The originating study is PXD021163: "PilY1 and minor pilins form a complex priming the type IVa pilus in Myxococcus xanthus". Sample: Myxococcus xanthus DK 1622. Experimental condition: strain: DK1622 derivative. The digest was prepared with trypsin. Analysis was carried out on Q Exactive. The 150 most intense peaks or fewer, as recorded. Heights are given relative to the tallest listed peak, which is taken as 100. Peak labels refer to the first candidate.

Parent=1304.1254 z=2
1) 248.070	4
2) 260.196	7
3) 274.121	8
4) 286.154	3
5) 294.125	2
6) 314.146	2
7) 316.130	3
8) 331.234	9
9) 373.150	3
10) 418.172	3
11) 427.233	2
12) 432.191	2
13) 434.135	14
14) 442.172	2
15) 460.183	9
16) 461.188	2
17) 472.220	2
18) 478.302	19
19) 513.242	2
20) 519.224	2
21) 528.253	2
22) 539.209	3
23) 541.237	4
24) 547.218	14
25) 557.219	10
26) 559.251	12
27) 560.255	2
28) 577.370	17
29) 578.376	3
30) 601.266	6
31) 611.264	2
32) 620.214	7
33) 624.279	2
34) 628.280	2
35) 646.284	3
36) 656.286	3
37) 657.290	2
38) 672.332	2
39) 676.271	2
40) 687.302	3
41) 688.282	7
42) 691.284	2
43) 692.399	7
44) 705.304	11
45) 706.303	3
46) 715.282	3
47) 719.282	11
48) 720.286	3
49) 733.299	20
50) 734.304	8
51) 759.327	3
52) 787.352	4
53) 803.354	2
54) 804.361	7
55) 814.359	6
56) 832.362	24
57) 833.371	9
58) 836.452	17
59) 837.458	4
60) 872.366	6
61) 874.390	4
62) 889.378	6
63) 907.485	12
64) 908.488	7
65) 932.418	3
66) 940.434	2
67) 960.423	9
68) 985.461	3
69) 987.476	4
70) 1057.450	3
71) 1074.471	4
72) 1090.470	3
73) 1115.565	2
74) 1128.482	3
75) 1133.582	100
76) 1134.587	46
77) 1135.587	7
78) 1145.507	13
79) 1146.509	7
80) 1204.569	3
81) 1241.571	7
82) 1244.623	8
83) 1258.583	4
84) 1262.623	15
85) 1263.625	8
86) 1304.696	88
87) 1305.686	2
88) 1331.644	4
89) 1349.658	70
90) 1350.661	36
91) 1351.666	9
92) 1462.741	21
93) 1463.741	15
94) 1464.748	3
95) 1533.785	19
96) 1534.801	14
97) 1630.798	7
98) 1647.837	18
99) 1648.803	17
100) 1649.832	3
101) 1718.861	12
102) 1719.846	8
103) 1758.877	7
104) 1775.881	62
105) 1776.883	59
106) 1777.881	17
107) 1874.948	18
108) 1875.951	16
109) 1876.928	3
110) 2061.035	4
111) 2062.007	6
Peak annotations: 248.070 [int. C[+57.0215]S], 260.196 [y2+], 274.121 [b2+], 286.154 [int. WV], 314.146 [int. GANA], 316.130 [int. EW], 331.234 [y3+], 373.150 [int. GEW], 418.172 [b4+], 434.135 [int. C[+57.0215]SGE], 460.183 [int. SGEW], 461.188 [int. SGEW isotope], 472.220 [int. GEWV], 478.302 [y4+], 519.224 [a5+], 547.218 [b5+], 557.219 [int. PEAGSD], 577.370 [y5+], 578.376 [y5+ isotope], 692.399 [y6+], 705.304 [a6+], 706.303 [a6+ isotope], 715.282 [b6-H2O+], 733.299 [b6+], 734.304 [b6+ isotope], 814.359 [b7-H2O+], 832.362 [b7+], 833.371 [b7+ isotope], 836.452 [y8+], 837.458 [y8+ isotope], 889.378 [b8+], 907.485 [y9+], 908.488 [y9+ isotope], 960.423 [b9+], 1057.450 [b10-NH3+], 1074.471 [b10+], 1115.565 [y11-H2O+], 1128.482 [b11-NH3+], 1133.582 [y11+], 1134.587 [y11+ isotope], 1135.587 [y11+ 2nd isotope], 1145.507 [b11+], 1146.509 [b11+ isotope], 1241.571 [b12-NH3+], 1244.623 [y12-H2O+], 1258.583 [b12+], 1262.623 [y12+], 1263.625 [y12+ isotope], 1331.644 [y13-H2O+], 1349.658 [y13+], 1350.661 [y13+ isotope], 1351.666 [y13+ 2nd isotope], 1462.741 [y14+], 1463.741 [y14+ isotope], 1464.748 [y14+ 2nd isotope], 1533.785 [y15+], 1534.801 [y15+ isotope], 1630.798 [y16-NH3+], 1647.837 [y16+], 1718.861 [y17+], 1775.881 [y18+], 1776.883 [y18+ isotope], 1777.881 [y18+ 2nd isotope], 1874.948 [y19+], 1875.951 [y19+ isotope], 2061.035 [y20+]
Leading candidate: LC[+57.0215]SGEWVGANAISEPEAGSDVFALK [secure]
Mods: carbamidomethylation on C2; Chemical formula: C114H175N29O39S; Calculated monoisotopic mass: 2606.2323 Da; Matched intensity: 77%; Backbone bonds with an ion: 19 of 24; Protein: Acyl-CoA dehydrogenase (MXAN_4304, Q1D4E4); Order not shown by the fragments: L1-C2, S3-G4, P15-E16, G18-S19, L24-K25